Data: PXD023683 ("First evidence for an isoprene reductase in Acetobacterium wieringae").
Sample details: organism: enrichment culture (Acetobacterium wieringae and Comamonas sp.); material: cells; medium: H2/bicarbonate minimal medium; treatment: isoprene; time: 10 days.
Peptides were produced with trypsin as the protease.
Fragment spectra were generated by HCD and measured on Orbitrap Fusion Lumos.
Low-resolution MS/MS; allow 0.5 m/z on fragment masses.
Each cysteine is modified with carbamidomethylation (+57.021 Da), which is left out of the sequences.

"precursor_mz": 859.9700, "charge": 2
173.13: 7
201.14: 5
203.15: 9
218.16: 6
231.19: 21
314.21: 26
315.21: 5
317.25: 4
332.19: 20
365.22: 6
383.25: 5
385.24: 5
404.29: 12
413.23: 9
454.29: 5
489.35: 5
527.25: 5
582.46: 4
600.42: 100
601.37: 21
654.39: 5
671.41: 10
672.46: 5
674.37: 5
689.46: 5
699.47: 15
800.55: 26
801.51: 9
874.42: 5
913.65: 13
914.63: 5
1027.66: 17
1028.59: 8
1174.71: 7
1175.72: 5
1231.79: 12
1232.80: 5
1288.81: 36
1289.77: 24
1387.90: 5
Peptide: TETVGGFNLTVPVSVAK
Reliability: almost certain, 99%
Modified residues: none; Elemental formula: C77H127N19O25; Mass error: +0.2 ppm; Intensity explained: 87%; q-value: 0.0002; Neutral mass: 1717.925 Da; Order taken from the database: T1-E2, P12-V13, A16-K17
Interpreted peaks: y6 = 600.42 | y13 = 1288.81 | y8 = 800.55 | b3-18 = 314.21 | y13 iso1 = 1289.77 | y6 iso1 = 601.37 | b2 = 231.19 | b3 = 332.19 | y10 = 1027.66 | y7 = 699.47 | y9 = 913.65 | y4 = 404.29 | y12 = 1231.79 | a2 = 203.15 | b4-18 = 413.23 | y8 iso1 = 801.51 | y10 iso1 = 1028.59 | y11 = 1174.71 | y2 = 218.16 | y12 iso1 = 1232.80 | y14 = 1387.90 | b7-18 = 674.37 | y2-17 = 201.14 | y9 iso1 = 914.63 | b6-18 = 527.25 | y11 iso1 = 1175.72 | y3 = 317.25 | y6-18 = 582.46